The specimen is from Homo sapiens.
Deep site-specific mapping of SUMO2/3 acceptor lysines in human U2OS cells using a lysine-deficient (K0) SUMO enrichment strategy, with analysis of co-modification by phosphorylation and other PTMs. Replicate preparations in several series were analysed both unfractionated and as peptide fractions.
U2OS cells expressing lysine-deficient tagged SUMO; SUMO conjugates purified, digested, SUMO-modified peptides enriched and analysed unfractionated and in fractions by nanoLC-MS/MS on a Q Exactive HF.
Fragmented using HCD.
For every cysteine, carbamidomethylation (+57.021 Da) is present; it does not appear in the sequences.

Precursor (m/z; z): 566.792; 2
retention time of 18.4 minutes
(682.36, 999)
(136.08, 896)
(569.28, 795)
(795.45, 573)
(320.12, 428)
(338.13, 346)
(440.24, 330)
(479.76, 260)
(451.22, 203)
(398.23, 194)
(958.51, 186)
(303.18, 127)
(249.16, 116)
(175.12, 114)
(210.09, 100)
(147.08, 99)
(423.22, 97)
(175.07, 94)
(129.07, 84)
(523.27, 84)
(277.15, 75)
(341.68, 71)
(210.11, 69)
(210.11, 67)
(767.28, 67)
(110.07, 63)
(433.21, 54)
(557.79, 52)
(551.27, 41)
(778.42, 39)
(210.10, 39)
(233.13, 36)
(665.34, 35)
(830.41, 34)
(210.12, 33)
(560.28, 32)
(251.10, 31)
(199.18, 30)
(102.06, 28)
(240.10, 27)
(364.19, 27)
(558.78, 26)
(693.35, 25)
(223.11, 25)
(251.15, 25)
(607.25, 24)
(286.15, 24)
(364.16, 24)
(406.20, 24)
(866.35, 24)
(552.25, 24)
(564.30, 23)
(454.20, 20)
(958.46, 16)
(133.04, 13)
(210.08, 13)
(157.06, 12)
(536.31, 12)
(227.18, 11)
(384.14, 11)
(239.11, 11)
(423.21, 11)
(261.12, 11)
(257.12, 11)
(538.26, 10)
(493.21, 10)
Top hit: SSYLIEHQR
Certainty: 0.85
Not ruled out: SSYLIQ[Deamidated]HQR (0.05)
More than one peptide fits the precursor and some of the fragments.
Modifications: none
Molecular formula: C49H77N15O16
Calculated mass: 1131.5673 Da
Explained intensity: 89%
Order not shown by the fragments: none
Fragment annotation (first sequence):
y1 175.12
y2 303.18
y3 440.24
y4 569.28
y5 682.36
y5^2 341.68
y6 795.45
y6^2 398.23
y7 958.51
y7^2 479.76
y8^2 523.27
b2 175.07
b3 338.13
b4 451.22
b5 564.30
b6 693.35
b7 830.41
b8 958.46
y2-NH3 286.15
y3-NH3 423.21
y4-H2O 551.27
y4-NH3 552.25
y5-NH3 665.34
y6-NH3 778.42
b2-H2O 157.06
b3-H2O 320.12
b4-H2O 433.21
a2 147.08
a4 423.22
a5 536.31
p-H2O^2 557.79
int. LI-CO 199.18
int. SY-CO 223.11
int. LI 227.18
int. YL-CO 249.16
int. SY 251.10
int. YL 277.15
int. SYL 364.19
Imm-E 102.06
Imm-H 110.07
Imm-Y 136.08